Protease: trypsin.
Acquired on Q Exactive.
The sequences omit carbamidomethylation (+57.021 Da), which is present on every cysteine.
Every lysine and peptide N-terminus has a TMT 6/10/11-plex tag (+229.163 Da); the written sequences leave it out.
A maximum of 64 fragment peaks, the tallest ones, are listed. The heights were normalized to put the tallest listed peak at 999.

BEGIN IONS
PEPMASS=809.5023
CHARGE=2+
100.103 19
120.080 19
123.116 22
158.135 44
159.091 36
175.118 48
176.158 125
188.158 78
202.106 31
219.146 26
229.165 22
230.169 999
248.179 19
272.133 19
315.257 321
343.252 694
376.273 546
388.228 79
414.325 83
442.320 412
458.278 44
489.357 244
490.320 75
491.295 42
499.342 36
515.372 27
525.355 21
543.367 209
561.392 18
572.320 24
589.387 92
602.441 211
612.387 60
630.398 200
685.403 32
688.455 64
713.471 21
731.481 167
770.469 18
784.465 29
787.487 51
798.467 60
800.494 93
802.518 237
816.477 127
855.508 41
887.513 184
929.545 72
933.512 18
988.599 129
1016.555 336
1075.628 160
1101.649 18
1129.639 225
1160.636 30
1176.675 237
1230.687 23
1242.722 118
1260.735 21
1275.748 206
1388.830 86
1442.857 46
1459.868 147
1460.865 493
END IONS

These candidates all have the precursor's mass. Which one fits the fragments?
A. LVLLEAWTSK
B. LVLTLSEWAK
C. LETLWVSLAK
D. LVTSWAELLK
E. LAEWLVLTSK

The answer is D. b and y ions with a match: 6 for A, 6 for B, 4 for C, 18 for D and 4 for E.

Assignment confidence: confident
Fragment ions: 159.091 is W immonium | 230.169 is tag ion | 315.257 is a1 | 343.252 is b1 | 376.273 is y1 | 414.325 is a2 | 442.320 is b2 | 489.357 is y2 | 515.372 is a3 | 525.355 is b3-H2O | 543.367 is b3 | 602.441 is y3 | 612.387 is b4-H2O | 630.398 is b4 | 713.471 is y4-H2O | 731.481 is y4 | 798.467 is b5-H2O | 800.494 is parent-H2O(2+) | 802.518 is y5 | 816.477 is b5 | 887.513 is b6 | 988.599 is y6 | 1016.555 is b7 | 1075.628 is y7 | 1101.649 is a8 | 1129.639 is b8 | 1176.675 is y8 | 1242.722 is b9 | 1275.748 is y9